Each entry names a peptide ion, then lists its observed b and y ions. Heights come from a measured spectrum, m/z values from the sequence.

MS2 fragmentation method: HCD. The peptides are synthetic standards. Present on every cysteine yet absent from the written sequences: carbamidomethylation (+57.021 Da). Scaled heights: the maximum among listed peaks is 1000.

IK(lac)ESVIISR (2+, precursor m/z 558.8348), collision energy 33
> 803.462,1000 <y7>
> 742.435,5 <b6>
> 674.420,411 <y6>
> 629.350,14 <b5>
> 587.388,73 <y5>
> 530.282,10 <b4>
> 502.293,84 <y8^2>
> 488.319,128 <y4>
> 443.250,59 <b3>
> 375.235,74 <y3>
> 314.207,202 <b2>
> 262.151,56 <y2>
> 175.119,68 <y1>

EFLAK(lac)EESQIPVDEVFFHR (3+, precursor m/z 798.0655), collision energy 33
> 1145.574,1000 <y9>
> 1048.521,102 <y8>
> 949.453,248 <y7>
> 834.426,143 <y6>
> 790.398,67 <b6>
> 705.383,69 <y5>
> 606.315,112 <y4>
> 573.291,194 <y9^2>
> 459.246,70 <y3>
> 390.202,59 <b3>
> 312.178,70 <y2>
> 277.118,231 <b2>
> 175.119,491 <y1>

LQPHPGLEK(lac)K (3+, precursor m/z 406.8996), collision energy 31
> 880.489,47 <y7>
> 743.430,1000 <y6>
> 743.420,1000 <b7>
> 646.377,97 <y5>
> 630.336,10 <b6>
> 589.356,25 <y4>
> 553.304,6 <y9^2>
> 489.274,269 <y8^2>
> 476.271,35 <y3>
> 476.262,35 <b4>
> 440.748,152 <y7^2>
> 372.219,249 <y6^2>
> 372.214,249 <b7^2>
> 347.229,195 <y2>
> 315.672,8 <b6^2>
> 242.150,259 <b2>
> 147.113,156 <y1>

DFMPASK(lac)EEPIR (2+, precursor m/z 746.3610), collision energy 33
> 1229.620,53 <y10>
> 1098.579,1000 <y9>
> 1001.526,255 <y8>
> 930.489,267 <y7>
> 843.457,79 <y6>
> 643.341,115 <y5>
> 615.313,46 <y10^2>
> 549.793,556 <y9^2>
> 514.298,120 <y4>
> 385.256,145 <y3>
> 288.203,22 <y2>
> 263.103,426 <b2>
> 175.119,189 <y1>

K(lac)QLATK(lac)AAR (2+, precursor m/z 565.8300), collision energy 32
> 956.541,2 <b8>
> 930.537,203 <y8>
> 885.504,3 <b7>
> 814.467,5 <b6>
> 802.478,1000 <y7>
> 689.394,537 <y6>
> 618.357,251 <y5>
> 614.351,10 <b5>
> 517.309,112 <y4>
> 513.303,32 <b4>
> 465.772,6 <y8^2>
> 442.266,208 <b3>
> 401.743,2 <y7^2>
> 345.201,9 <y6^2>
> 329.182,583 <b2>
> 317.193,106 <y3>
> 309.682,7 <y5^2>
> 246.156,65 <y2>
> 175.119,106 <y1>

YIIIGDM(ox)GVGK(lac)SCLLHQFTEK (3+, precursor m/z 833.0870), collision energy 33
> 1519.757,48 <y12>
> 1111.053,57 <y19^2>
> 902.473,145 <y7>
> 809.917,48 <y13^2>
> 789.389,285 <y6>
> 760.382,67 <y12^2>
> 652.330,165 <y5>
> 524.271,91 <y4>
> 451.740,32 <y7^2>
> 390.239,256 <b3>
> 377.203,116 <y3>
> 277.155,1000 <b2>
> 276.155,34 <y2>
> 147.113,160 <y1>

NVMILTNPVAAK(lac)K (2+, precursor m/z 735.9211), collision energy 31
> 1257.724,216 <y11>
> 1126.683,296 <y10>
> 1013.599,488 <y9>
> 900.515,429 <y8>
> 883.471,5 <b8>
> 799.467,241 <y7>
> 786.418,12 <b7>
> 685.424,595 <y6>
> 588.372,31 <y5>
> 571.327,61 <b5>
> 489.303,222 <y4>
> 458.243,212 <b4>
> 418.266,199 <y3>
> 347.229,245 <y2>
> 345.159,878 <b3>
> 214.119,1000 <b2>
> 147.113,267 <y1>

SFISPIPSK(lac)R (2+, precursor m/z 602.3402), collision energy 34
> 969.573,244 <y8>
> 856.489,823 <y7>
> 769.457,1000 <y6>
> 672.404,65 <y5>
> 559.320,691 <y4>
> 532.277,16 <b5>
> 515.284,61 <b9^2>
> 462.267,12 <y3>
> 435.224,60 <b4>
> 428.748,33 <y7^2>
> 385.232,49 <y6^2>
> 375.235,19 <y2>
> 348.192,146 <b3>
> 235.108,485 <b2>
> 175.119,289 <y1>

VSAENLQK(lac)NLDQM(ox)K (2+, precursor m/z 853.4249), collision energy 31
> 1606.774,10 <y13>
> 1559.737,27 <b13>
> 1519.742,32 <y12>
> 1448.705,13 <y11>
> 1319.662,143 <y10>
> 1284.643,27 <b11>
> 1205.620,272 <y9>
> 1092.535,466 <y8>
> 1056.532,112 <b9>
> 964.477,1000 <y7>
> 942.489,203 <b8>
> 803.891,20 <y13^2>
> 764.361,606 <y6>
> 742.373,33 <b7>
> 650.318,336 <y5>
> 642.825,40 <b11^2>
> 614.314,280 <b6>
> 603.313,119 <y9^2>
> 537.234,544 <y4>
> 501.230,344 <b5>
> 422.207,271 <y3>
> 387.187,392 <b4>
> 294.148,654 <y2>
> 258.145,483 <b3>
> 187.108,389 <b2>
> 147.113,800 <y1>

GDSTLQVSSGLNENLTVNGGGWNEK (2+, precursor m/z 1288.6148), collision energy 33
> 1875.883,352 <y18>
> 1531.714,205 <y14>
> 1061.501,526 <y10>
> 960.453,371 <y9>
> 861.385,1000 <y8>
> 747.342,572 <y7>
> 690.321,278 <y6>
> 633.299,341 <y5>
> 390.198,279 <y3>

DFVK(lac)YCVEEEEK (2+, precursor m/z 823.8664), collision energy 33
> 762.352,245 <y6>
> 663.283,267 <y5>
> 562.287,155 <b4>
> 534.241,333 <y4>
> 405.198,229 <y3>
> 362.171,256 <b3>
> 263.103,1000 <b2>
> 147.113,774 <y1>

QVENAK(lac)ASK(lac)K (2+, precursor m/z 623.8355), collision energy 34
> 1118.605,123 <y9>
> 1100.558,26 <b9>
> 1019.537,1000 <y8>
> 900.442,59 <b8>
> 890.494,536 <y7>
> 776.451,466 <y6>
> 742.373,19 <b6>
> 705.414,697 <y5>
> 542.257,48 <b5>
> 505.298,943 <y4>
> 445.751,16 <y7^2>
> 434.261,683 <y3>
> 388.729,39 <y6^2>
> 357.177,82 <b3>
> 353.211,33 <y5^2>
> 347.229,337 <y2>
> 228.134,209 <b2>
> 147.113,369 <y1>